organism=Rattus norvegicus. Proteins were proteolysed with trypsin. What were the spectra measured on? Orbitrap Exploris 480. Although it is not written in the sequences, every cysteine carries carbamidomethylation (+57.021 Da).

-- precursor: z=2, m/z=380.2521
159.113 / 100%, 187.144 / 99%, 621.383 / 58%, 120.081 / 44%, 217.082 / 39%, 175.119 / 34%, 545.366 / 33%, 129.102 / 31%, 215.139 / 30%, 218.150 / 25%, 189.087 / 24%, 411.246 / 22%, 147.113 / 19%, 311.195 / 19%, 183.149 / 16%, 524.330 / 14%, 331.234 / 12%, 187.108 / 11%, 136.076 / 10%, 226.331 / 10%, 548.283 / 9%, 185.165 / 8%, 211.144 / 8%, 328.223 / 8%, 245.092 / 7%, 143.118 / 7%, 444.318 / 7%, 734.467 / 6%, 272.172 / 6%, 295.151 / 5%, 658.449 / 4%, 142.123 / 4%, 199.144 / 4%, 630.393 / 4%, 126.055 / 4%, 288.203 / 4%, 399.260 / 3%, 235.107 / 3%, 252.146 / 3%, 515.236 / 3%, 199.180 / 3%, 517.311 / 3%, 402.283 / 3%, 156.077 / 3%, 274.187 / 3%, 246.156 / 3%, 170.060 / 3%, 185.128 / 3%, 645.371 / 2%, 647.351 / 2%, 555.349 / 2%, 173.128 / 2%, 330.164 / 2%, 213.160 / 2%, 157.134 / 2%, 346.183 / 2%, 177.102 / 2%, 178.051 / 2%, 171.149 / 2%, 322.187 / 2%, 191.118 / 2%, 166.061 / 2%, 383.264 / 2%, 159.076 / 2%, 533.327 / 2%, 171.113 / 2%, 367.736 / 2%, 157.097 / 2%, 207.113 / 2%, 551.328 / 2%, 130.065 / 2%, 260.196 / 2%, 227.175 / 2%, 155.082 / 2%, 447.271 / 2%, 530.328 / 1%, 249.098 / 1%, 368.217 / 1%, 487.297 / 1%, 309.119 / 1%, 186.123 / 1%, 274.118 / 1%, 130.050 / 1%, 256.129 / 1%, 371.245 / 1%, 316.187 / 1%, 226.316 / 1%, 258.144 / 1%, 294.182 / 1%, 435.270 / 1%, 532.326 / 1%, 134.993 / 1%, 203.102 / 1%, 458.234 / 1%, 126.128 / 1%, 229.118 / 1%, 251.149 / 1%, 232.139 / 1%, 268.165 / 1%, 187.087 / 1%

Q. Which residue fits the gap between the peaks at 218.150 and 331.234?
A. Gap: 113.084 | Match: leucine or isoleucine (L/I) | Residue mass: 113.084

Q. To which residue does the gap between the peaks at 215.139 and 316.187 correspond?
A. Observed 101.048, residue mass 101.048, matched to threonine (T).

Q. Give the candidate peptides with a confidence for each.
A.
1. TLTLIAK | 99%

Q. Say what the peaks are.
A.
187.144  a2
545.366  y5
129.102  y1-18
215.139  b2
218.150  y2
147.113  y1
331.234  y3
328.223  internal-LTL
444.318  y4
658.449  y6
399.260  internal-TLIA
371.245  precursor-18(2+)
316.187  b3

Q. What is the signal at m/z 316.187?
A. m/z 316.187 is labelled b3, which refers to the first 3 residues (TLT), charge 1+.

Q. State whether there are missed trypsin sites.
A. No.

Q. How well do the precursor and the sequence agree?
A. From the calculated m/z, 380.2524, an error of -0.7 ppm follows.

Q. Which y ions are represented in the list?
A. y1, y2, y3, y4, y5 and y6.